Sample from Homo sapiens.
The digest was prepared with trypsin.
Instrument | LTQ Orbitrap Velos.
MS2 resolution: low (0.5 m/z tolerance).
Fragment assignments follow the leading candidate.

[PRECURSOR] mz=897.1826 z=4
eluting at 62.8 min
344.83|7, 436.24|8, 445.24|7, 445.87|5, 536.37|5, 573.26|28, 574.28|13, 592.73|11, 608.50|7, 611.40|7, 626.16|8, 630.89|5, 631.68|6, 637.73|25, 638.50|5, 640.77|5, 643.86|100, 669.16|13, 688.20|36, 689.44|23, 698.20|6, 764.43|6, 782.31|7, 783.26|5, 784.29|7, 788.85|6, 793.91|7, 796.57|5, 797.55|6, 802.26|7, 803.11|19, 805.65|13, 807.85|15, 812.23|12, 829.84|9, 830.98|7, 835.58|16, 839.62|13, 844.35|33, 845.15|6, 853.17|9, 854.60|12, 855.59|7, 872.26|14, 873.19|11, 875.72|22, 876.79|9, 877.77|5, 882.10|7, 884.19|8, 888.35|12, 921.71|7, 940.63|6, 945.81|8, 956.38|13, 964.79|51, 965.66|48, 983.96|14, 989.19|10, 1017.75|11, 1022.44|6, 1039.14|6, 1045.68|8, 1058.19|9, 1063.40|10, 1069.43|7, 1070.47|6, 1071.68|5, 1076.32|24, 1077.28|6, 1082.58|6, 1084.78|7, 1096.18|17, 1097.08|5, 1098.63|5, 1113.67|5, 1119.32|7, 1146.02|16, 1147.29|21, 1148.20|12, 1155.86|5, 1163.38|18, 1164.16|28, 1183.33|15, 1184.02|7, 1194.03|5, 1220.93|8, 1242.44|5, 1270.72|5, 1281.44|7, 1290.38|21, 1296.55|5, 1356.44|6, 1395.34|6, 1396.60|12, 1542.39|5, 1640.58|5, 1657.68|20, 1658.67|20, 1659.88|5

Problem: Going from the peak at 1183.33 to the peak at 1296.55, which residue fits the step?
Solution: The gap equals 113.22 and corresponds to leucine or isoleucine (L/I), which has a residue mass of 113.08.

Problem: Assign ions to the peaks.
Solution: 643.86 [y17+++], 964.79 [y17++], 688.20 [y5], 573.26 [y4], 1076.32 [y9], 1147.29 [y10], 1658.67 [b15 iso1], 1657.68 [b15], 803.11 [y6], 1163.38 [b21++], 1096.18 [y19++], 1146.02 [y20++], 1183.33 [b11], 983.96 [y26+++], 872.26 [y7-H2O], 574.28 [y4 iso1], 1148.20 [y10 iso1], 1017.75 [y27+++], 989.19 [y8], 1063.40 [y28+++], 436.24 [y3], 1077.28 [y9 iso1], 1022.44 [y18++], 698.20 [b13++], 1242.44 [y11-H2O], 1296.55 [b12]

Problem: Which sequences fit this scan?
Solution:
1) VLEGHTDFINGLVFDPKEGQEIASVSDDHTC(cam)R: confident

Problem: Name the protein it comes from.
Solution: Nucleoporin Nup37 (NUP37, Q8NFH4), residues 119 to 150.